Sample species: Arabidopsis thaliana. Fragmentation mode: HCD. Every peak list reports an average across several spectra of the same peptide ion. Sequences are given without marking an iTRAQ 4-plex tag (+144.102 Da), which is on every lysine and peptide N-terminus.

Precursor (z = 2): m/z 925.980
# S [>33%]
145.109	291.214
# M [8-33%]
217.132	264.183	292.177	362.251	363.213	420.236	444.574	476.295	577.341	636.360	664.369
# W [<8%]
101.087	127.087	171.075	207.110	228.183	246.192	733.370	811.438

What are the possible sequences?
1. FAGPFSTTSFSTNAK: high, 99%

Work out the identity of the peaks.
mz,ion
145.109,cleaved tag
264.183,a1
291.214,y1
292.177,b1
362.251,y2
363.213,b2
420.236,b3
476.295,y3
577.341,y4
811.438,y6

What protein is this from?
Probable plastid-lipid-associated protein 1, chloroplastic (PAP1, O81439), residues 190 to 204.

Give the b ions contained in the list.
b1, b2 and b3.

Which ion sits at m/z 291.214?
For m/z 291.214, the assignment is y1: the last residue (K), charge 1+.

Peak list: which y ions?
y1, y2, y3, y4 and y6.